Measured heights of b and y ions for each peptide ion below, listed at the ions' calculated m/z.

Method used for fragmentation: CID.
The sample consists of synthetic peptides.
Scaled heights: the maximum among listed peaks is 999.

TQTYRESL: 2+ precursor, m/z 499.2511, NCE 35
-----
219.134   40 y2
230.114   310 b2
325.666   10 b5^2
331.161   80 b3
334.174   10 y5^2
348.177   30 y3
384.698   60 y6^2
390.188   20 b6^2
433.704   300 b7^2
448.727   70 y7^2
494.225   50 b4
504.278   40 y4
650.326   60 b5
667.341   220 y5
768.389   999 y6
779.368   70 b6
866.400   70 b7
-----

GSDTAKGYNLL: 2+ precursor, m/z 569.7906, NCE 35
-----
245.186   60 y2
260.088   10 b3
359.229   50 y3
361.135   40 b4
389.727   10 y7^2
432.173   90 b5
440.250   20 y8^2
447.701   50 b9^2
497.764   50 y9^2
504.243   999 b10^2
522.292   20 y4
541.280   120 y10^2
560.267   529 b6
579.314   20 y5
617.289   20 b7
707.409   130 y6
778.446   70 y7
780.352   190 b8
879.493   60 y8
894.395   210 b9
994.520   20 y9
1007.479   150 b10
-----

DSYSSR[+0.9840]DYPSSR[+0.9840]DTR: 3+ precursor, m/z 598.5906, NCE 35
-----
175.119   40 y1
203.066   80 b2
276.167   170 y2
318.159   30 y5^2
361.675   10 y6^2
366.130   70 b3
391.194   120 y3
406.656   20 b7^2
410.201   999 y7^2
453.162   120 b4
488.188   130 b8^2
491.733   220 y8^2
536.715   110 b9^2
540.194   180 b5
548.279   120 y4
549.247   250 y9^2
580.231   939 b10^2
623.747   10 b11^2
627.789   100 y10^2
635.311   110 y5
671.305   230 y11^2
697.279   120 b6
702.289   40 b12^2
714.821   470 y12^2
722.343   170 y6
759.803   80 b13^2
796.353   539 y13^2
810.326   50 b14^2
812.306   240 b7
819.396   509 y7
839.869   20 y14^2
975.369   330 b8
982.459   10 y8
1159.454   30 b10
1246.486   20 b11
-----